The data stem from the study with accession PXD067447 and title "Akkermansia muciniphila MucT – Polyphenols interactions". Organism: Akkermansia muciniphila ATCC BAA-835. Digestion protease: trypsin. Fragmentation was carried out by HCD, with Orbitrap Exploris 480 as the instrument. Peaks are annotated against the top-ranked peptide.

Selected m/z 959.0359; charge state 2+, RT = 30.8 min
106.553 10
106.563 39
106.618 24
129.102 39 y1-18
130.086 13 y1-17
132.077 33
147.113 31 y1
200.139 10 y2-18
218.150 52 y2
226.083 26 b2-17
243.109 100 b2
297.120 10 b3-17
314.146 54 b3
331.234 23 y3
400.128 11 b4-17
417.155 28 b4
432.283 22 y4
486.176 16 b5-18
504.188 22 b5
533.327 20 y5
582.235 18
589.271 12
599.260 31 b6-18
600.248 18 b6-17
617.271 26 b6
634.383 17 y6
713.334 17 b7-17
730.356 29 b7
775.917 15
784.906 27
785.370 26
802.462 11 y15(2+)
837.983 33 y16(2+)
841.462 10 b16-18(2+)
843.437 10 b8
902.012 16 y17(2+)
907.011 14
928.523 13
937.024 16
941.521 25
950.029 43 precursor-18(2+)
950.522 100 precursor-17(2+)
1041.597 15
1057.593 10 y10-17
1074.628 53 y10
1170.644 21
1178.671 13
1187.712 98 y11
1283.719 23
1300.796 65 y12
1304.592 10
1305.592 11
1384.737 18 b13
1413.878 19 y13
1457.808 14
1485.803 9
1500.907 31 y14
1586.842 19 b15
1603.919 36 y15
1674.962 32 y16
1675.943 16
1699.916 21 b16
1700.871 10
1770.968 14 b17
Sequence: NQACSLILNGRITTTLAK
Certainty: high
Modifications: none
Formula: C81H145N25O26S
Monoisotopic mass: 1916.0513 Da
Intensity explained: 75%
Cleavages seen: 14 of 17
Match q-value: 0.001
Precursor neutral mass: 1916.057 Da